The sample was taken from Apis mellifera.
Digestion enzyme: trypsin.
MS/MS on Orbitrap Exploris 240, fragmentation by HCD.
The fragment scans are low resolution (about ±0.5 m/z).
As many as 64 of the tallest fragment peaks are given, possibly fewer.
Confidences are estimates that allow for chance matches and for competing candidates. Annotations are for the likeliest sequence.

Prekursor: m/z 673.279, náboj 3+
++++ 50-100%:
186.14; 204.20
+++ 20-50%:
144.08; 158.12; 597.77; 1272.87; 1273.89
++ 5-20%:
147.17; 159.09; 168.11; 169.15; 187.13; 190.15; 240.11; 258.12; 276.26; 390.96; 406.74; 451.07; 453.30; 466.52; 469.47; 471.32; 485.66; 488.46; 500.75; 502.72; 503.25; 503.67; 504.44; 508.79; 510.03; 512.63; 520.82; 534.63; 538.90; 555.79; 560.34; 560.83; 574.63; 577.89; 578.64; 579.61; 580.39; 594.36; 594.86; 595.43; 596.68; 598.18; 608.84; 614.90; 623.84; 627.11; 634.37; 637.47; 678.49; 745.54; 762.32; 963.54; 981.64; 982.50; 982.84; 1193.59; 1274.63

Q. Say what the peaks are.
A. [(147.17, "y1"), (276.26, "y2"), (634.37, "y5"), (762.32, "y6"), (596.68, "y10²⁺"), (186.14, "b2"), (471.32, "b9²⁺"), (579.61, "b11²⁺"), (258.12, "y2-H2O"), (168.11, "b2-H2O"), (158.12, "a2"), (560.34, "a6")]

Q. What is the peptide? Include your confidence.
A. NASAEDTHDDTVQENDEK, 0.99

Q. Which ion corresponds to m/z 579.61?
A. m/z 579.61 is identified as b11²⁺, representing the first 11 residues (NASAEDTHDDT), charge 2+.